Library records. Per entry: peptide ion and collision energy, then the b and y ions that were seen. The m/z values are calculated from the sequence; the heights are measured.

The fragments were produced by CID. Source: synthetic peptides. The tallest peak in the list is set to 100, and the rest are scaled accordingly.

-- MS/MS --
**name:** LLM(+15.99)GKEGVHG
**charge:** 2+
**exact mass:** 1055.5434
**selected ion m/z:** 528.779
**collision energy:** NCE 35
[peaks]
add_peak(213.0982, 12) y2
add_peak(227.1754, 10) b2
add_peak(312.1666, 1) y3
add_peak(313.6665, 2) y6²⁺
add_peak(342.1772, 2) y7²⁺
add_peak(369.1881, 9) y4
add_peak(374.2108, 7) b3
add_peak(415.6949, 100) y8²⁺
add_peak(422.7335, 1) b8²⁺
add_peak(431.2323, 2) b4
add_peak(472.2369, 40) y9²⁺
add_peak(491.2629, 63) b9²⁺
add_peak(498.2307, 13) y5
add_peak(559.3272, 2) b5
add_peak(626.3256, 3) y6
add_peak(683.3471, 39) y7
add_peak(688.3698, 6) b6
add_peak(745.3913, 2) b7
add_peak(830.3825, 36) y8
add_peak(844.4597, 16) b8

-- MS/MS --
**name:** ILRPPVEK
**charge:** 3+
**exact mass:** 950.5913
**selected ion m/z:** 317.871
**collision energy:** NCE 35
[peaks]
add_peak(147.1128, 1) y1
add_peak(188.1155, 3) y3²⁺
add_peak(227.1754, 5) b2
add_peak(285.1683, 1) y5²⁺
add_peak(289.1947, 2) b5²⁺
add_peak(363.2189, 50) y6²⁺
add_peak(375.2238, 6) y3
add_peak(383.2765, 1) b3
add_peak(403.2502, 1) b7²⁺
add_peak(419.7609, 100) y7²⁺

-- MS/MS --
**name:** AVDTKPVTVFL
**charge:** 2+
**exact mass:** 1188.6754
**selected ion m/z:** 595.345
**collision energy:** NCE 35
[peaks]
add_peak(279.1703, 44) y2
add_peak(286.1397, 3) b3
add_peak(378.2387, 2) y3
add_peak(387.1874, 8) b4
add_peak(456.2635, 12) b9²⁺
add_peak(479.2864, 4) y4
add_peak(510.2922, 5) y9²⁺
add_peak(515.2824, 23) b5
add_peak(529.7977, 41) b10²⁺
add_peak(559.8264, 2) y10²⁺
add_peak(578.3548, 2) y5
add_peak(612.3351, 2) b6
add_peak(675.4076, 13) y6
add_peak(711.4036, 6) b7
add_peak(803.5026, 3) y7
add_peak(812.4512, 7) b8
add_peak(904.5502, 4) y8
add_peak(911.5197, 100) b9
add_peak(1019.5771, 16) y9
add_peak(1058.5880, 6) b10

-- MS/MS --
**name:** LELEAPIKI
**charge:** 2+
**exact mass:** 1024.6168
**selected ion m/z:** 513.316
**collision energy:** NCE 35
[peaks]
add_peak(243.1339, 52) b2
add_peak(260.1969, 13) y2
add_peak(356.2180, 11) b3
add_peak(373.2809, 1) y3
add_peak(392.2524, 5) y7²⁺
add_peak(447.7684, 10) b8²⁺
add_peak(456.7737, 3) y8²⁺
add_peak(470.3337, 28) y4
add_peak(485.2606, 15) b4
add_peak(541.3708, 25) y5
add_peak(556.2977, 13) b5
add_peak(653.3505, 3) b6
add_peak(670.4134, 26) y6
add_peak(766.4345, 26) b7
add_peak(783.4974, 100) y7
add_peak(894.5295, 12) b8
add_peak(912.5400, 6) y8

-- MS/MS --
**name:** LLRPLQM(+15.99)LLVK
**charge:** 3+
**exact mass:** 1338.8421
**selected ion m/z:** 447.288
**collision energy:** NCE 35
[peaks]
add_peak(147.1128, 7) y1
add_peak(192.1419, 1) b3²⁺
add_peak(227.1754, 14) b2
add_peak(246.1812, 4) y2
add_peak(297.2103, 3) b5²⁺
add_peak(310.1960, 3) y5²⁺
add_peak(359.2653, 7) y3
add_peak(361.2396, 34) b6²⁺
add_peak(374.2253, 5) y6²⁺
add_peak(383.2765, 6) b3
add_peak(430.7673, 2) y7²⁺
add_peak(434.7573, 19) b7²⁺
add_peak(472.3493, 10) y4
add_peak(479.2937, 7) y8²⁺
add_peak(480.3293, 2) b4
add_peak(491.2993, 10) b8²⁺
add_peak(547.8414, 19) b9²⁺
add_peak(557.3443, 100) y9²⁺
add_peak(593.4133, 6) b5
add_peak(597.3755, 15) b10²⁺
add_peak(613.8863, 86) y10²⁺
add_peak(619.3848, 21) y5
add_peak(721.4719, 2) b6
add_peak(747.4433, 7) y6